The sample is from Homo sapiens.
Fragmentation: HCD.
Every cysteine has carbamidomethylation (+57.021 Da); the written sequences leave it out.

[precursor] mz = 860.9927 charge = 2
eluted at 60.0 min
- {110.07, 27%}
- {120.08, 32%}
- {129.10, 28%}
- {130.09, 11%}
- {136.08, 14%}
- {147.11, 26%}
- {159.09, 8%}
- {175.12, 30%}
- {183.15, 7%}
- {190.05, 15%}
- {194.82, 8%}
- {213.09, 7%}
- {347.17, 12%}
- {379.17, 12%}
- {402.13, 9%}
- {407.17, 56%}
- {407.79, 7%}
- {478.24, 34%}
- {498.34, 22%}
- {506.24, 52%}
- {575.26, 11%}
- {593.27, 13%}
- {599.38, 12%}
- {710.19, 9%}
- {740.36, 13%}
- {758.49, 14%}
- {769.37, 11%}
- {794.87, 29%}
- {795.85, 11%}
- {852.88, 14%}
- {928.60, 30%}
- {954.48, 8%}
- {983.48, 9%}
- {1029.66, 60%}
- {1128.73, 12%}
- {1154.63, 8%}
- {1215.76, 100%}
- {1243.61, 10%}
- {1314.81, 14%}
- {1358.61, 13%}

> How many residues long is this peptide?
Residues: 16.

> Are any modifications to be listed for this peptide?
No, there is none to report.

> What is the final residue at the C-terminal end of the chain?
Arginine, i.e. R.

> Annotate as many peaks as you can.
175.12 = y1; 498.34 = y4; 758.49 = y6; 928.60 = y8; 1029.66 = y9; 1128.73 = y10; 1215.76 = y11; 1314.81 = y12; 407.17 = b4; 506.24 = b5; 593.27 = b6; 599.38 = y11-H2O^2; 575.26 = b6-H2O; 379.17 = a4; 478.24 = a5; 110.07 = imm H; 120.08 = imm F

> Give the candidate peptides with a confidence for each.
1. PGDHVSVTGIFLPILR, 99%

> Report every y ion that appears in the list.
y1, y4, y6, y8, y9, y10, y11 and y12.

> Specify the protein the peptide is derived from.
DNA replication licensing factor MCM7 (MCM7, P33993), residues 267 to 282.

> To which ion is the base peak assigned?
The ion observed at m/z 1215.76 is y11. It represents the last 11 residues (SVTGIFLPILR), charge 1+.

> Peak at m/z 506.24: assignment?
m/z 506.24 is due to b5, that is, the first 5 residues (PGDHV), charge 1+.